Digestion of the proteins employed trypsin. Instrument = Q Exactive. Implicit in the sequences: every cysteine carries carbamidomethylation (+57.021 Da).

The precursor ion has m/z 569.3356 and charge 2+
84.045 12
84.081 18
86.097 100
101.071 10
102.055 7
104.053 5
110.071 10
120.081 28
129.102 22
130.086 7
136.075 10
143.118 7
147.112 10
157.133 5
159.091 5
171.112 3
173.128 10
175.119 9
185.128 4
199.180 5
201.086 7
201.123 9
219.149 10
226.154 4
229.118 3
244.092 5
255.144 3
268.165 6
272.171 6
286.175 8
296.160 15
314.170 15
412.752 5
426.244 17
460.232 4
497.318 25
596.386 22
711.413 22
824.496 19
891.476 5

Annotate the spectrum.
- y1 +R, 175.119
- y2 +P, 272.171
- y4 +PK, 497.318
- y5 +V, 596.386
- y6 +D, 711.413
- y7 +I, 824.496
- y7^2, 412.752
- b2 +[Acetyl]-AS, 201.086
- b3 +I, 314.170
- y2-NH3, 255.144
- b3-H2O, 296.160
- a3, 286.175
- internal-SI-CO, 173.128
- internal-SI, 201.123
- internal-PK, 226.154
- internal-ID, 229.118
- immonium K-NH3, 84.081
- immonium L/I, 86.097

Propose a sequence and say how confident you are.
[Acetyl]-ASIIDVPKPR
Estimated confidence: confident, 99%

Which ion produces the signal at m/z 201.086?
The peak at m/z 201.086 is b2: the first 2 residues (AS), charge 1+.

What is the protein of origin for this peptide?
Replication protein A3 (RPA3, A0A671W8P5), residues 2 to 11.

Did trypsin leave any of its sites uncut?
Zero missed sites.